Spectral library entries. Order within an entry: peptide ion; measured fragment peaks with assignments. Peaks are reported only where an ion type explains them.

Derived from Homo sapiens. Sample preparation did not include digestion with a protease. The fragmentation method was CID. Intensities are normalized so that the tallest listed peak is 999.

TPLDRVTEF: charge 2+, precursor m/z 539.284
166.086	568	y1
277.118	495	y2-H2O
447.742	527	b8-H2O++
456.743	952	b8++
488.758	999	y8++
682.390	541	b6
766.370	663	y6
783.435	869	b7
879.459	791	y7
Probability: 99%

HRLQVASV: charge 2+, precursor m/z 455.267
187.107	98	y2-H2O
205.117	175	y2
294.167	131	b2
317.692	268	b5++
353.211	509	b6++
387.721	230	b7-H2O++
396.727	999	b7++
535.310	172	b4
634.378	321	b5
705.417	468	b6
Probability: 95%

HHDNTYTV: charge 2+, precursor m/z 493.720
219.134	249	y2
275.124	31	b2
364.184	53	y3-H2O
375.651	38	b6-H2O++
416.184	58	y7-H2O++
426.175	400	b7-H2O++
435.180	999	b7++
587.233	40	b5-H2O
605.242	107	b5
750.297	72	b6-H2O
768.305	497	b6
869.353	91	b7
Probability: 99%

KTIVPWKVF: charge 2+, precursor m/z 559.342
442.301	420	b4
467.796	880	b8-H2O++
476.802	999	b8++
676.381	917	y5
853.523	374	b7
989.578	518	y8
Probability: 99%

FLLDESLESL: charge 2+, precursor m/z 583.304
219.133	548	y2
233.164	305	a2
261.159	293	b2
348.177	260	y3
548.295	985	y5
618.313	999	b5
705.344	308	b6
792.363	465	y7
818.426	497	b7
947.470	936	b8
1016.500	227	b9-H2O
1034.504	215	b9
Probability: 99%

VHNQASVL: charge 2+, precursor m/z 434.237
132.102	88	y1
231.169	130	y2
318.202	73	y3
359.685	741	b7-H2O++
360.180	264	b7-NH3++
368.690	602	b7++
550.272	168	b5
619.295	75	b6-H2O
637.305	265	b6
718.364	58	b7-H2O
736.373	999	b7
Probability: 99%